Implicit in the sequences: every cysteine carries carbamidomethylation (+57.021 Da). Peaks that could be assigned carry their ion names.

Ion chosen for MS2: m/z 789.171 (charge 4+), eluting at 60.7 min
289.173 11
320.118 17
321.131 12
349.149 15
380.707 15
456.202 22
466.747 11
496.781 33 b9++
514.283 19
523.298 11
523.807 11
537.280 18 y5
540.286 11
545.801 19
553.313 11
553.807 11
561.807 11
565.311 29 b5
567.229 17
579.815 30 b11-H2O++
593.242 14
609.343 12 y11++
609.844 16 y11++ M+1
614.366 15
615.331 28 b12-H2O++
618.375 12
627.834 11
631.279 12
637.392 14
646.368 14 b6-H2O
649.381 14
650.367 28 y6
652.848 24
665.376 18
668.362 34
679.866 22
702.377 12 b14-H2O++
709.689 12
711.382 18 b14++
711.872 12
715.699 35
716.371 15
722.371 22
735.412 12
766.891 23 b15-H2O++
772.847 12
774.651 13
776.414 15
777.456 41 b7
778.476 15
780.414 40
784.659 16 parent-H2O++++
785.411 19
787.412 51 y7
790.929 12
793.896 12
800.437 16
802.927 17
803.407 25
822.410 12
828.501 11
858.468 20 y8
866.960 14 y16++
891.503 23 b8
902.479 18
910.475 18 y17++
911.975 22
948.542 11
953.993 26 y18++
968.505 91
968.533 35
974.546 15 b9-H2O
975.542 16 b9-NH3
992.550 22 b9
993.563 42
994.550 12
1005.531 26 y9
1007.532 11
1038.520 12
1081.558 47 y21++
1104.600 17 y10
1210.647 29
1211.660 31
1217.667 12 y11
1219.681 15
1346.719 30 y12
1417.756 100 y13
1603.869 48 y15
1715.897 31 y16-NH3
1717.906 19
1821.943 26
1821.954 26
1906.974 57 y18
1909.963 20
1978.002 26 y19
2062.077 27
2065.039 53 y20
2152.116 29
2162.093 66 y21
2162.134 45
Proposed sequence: EKGIHVINTPSASSESVAELVFAHLFSGAR - 0.99
Mods: none
Calculated mass: 3152.6255 Da
Intensity explained: 45%
Bonds covered: 19 of 29
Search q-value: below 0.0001
Measured neutral mass: 3152.655 Da
Order not fixed by the main ion series: E1-H5, V6-I7, S16-V17, F26-R30

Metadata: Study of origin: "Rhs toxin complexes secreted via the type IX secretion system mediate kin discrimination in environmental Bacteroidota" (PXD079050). This one is from Chryseobacterium nematophagum. Conditions of this sample: material: culture supernatant (secreted proteins); genotype: wild type; time: overnight culture; extract: TCA precipitation. Proteins were proteolysed with trypsin. These spectra were measured on timsTOF HT.